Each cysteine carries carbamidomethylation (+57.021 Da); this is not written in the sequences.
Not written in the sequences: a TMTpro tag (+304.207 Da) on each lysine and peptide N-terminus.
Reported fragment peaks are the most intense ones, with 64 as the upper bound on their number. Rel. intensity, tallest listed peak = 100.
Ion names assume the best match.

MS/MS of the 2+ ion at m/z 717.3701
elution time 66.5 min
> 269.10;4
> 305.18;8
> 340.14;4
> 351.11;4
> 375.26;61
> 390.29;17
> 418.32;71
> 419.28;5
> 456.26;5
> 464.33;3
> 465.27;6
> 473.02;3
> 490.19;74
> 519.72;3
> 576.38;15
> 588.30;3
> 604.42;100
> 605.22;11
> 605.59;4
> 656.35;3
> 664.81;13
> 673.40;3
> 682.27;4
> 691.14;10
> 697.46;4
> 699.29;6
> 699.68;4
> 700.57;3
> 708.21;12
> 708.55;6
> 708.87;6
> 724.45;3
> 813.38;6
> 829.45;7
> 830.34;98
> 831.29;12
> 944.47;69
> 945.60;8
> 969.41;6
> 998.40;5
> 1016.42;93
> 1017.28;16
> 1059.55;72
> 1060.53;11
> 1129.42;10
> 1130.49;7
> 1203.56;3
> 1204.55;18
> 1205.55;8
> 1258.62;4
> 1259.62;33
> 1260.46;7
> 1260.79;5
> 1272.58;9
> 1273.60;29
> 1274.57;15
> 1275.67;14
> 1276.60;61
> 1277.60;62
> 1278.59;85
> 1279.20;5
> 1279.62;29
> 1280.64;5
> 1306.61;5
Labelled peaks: 375.26 is y3, 490.19 is y4, 605.22 is y5, 830.34 is y7, 1016.42 is y8, 418.32 is b1, 604.42 is b2, 829.45 is b4, 944.47 is b5, 1059.55 is b6, 1259.62 is b8, 588.30 is y5-17, 813.38 is y7-17, 998.40 is y8-18, 390.29 is a1, 576.38 is a2, 673.40 is a3, 708.21 is parent-18^2, 419.28 is b1 isotope, 831.29 is y7 isotope, 945.60 is b5 isotope, 1017.28 is y8 isotope, 1060.53 is b6 isotope, 1260.46 is b8 isotope
Candidate peptides:
- LWPQDDAER (confidence 0.99)
Modified residues: only the fixed ones | Theoretical neutral mass: 1432.7271 Da | Matched intensity: 62% | Backbone bonds with an ion: 6 of 8 | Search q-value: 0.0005 | Source protein: Fructose-1,6-bisphosphatase (KY5_5173c, A0A291QEP9)

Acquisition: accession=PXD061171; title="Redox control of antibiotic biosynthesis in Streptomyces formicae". The sample originates from Streptomyces formicae. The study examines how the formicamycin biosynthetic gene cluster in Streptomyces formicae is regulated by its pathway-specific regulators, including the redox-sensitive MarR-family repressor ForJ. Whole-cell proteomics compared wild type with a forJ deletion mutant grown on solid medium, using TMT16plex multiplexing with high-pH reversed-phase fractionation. Conditions of this sample: material: whole-cell biomass; medium: SFM agar; time: 5 days growth. Proteins were digested with trypsin. Mass spectrometer Orbitrap Eclipse, fragmentation CID. Fragment m/z values are accurate only to about 0.5.